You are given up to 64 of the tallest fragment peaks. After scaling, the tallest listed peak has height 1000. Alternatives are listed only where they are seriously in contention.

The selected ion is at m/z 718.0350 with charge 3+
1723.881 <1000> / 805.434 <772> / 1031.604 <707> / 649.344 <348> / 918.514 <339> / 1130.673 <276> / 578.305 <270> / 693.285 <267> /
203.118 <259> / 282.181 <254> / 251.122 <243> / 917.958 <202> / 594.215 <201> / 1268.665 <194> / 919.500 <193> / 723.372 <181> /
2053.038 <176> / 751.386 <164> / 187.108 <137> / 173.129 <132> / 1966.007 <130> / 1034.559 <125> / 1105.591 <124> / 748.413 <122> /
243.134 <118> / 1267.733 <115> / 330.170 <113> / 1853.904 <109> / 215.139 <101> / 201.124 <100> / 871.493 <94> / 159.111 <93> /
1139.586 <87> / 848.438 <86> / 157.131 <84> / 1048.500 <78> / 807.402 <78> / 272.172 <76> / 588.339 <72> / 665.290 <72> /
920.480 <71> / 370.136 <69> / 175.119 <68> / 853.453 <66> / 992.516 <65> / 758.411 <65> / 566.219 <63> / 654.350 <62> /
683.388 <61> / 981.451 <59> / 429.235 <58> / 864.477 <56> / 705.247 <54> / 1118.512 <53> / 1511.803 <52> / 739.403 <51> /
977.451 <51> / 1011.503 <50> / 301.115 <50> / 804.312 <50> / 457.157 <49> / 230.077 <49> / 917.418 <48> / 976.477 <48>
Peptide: VSIEPDDEHVLLGVAGFQAR (0.90)
PTMs: none; Chemical formula: C95H150N26O31; Precursor error: -6.0 ppm; Intensity explained: 63%; Backbone bonds with an ion: 13 of 19; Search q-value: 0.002; Observed mass: 2151.083 Da
Matched peaks:
y16: 1723.88
y8: 805.43
y10: 1031.60
y6: 649.34
y9: 918.51
y11: 1130.67
y5: 578.31
internal-PDDEHV: 693.29
b3-H2O: 282.18
y17-H2O^2: 917.96
internal-PDDEH: 594.22
y19: 2053.04
b2: 187.11
internal-SI-CO: 173.13
y18: 1966.01
y7: 748.41
internal-IE: 243.13
y12: 1267.73
internal-IE-CO: 215.14
internal-SI: 201.12
a2: 159.11
y1: 175.12
b4: 429.24
y14: 1511.80
internal-EPDD: 457.16

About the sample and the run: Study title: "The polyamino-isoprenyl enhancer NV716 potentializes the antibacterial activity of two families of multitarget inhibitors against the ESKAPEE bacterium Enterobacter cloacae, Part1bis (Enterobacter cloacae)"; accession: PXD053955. Source organism: Enterobacter cloacae. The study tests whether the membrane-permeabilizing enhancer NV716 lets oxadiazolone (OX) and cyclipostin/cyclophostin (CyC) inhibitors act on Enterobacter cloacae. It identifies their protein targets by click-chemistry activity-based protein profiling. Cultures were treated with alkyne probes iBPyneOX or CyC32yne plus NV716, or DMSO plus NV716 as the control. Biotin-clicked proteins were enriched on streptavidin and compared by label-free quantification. The sample: strain: ATCC 23355; material: cell lysate; extract: streptavidin enrichment of click-labelled proteins. For digestion, trypsin was used. The instrument was Q Exactive Plus. The peak lists were processed by MaxQuant, which moves fragments of known charge to their 1+ m/z.